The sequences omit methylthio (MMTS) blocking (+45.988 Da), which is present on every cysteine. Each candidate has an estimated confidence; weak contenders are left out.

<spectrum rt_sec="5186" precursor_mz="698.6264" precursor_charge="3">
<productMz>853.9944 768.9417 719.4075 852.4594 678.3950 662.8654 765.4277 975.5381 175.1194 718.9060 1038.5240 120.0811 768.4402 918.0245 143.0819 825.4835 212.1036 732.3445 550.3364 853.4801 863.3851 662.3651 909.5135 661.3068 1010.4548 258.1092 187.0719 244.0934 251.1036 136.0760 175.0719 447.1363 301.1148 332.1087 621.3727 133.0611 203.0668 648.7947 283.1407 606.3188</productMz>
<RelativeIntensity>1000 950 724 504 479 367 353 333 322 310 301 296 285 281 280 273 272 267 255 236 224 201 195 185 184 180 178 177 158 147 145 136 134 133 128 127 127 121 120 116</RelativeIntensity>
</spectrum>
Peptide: DSEDFSDEMGESSGAYIVR
Confidence in the match: 99%
Lower-ranked matches: none
PTMs: none
Calculated monoisotopic mass: 2092.8531 Da
Cleavages seen: 10 of 18
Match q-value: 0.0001
Annotated peaks:
Imm-F	120.0811
Imm-Y	136.0760
a2	175.0719
y1	175.1194
b2	203.0668
b3	332.1087
b4	447.1363
y4	550.3364
y5	621.3727
y6	678.3950
y7	765.4277
y8	852.4594
y10	1038.5240

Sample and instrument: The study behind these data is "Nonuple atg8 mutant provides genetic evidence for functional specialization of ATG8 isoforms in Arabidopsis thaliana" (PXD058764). The sample derives from Arabidopsis thaliana. The sample: strain: Col-0; material: seedlings, 7-day-old; extract: streptavidin pull-down of biotinylated proteins, on-bead trypsin digest. Protease for the digest: trypsin. These are HCD spectra acquired on Orbitrap Exploris 480.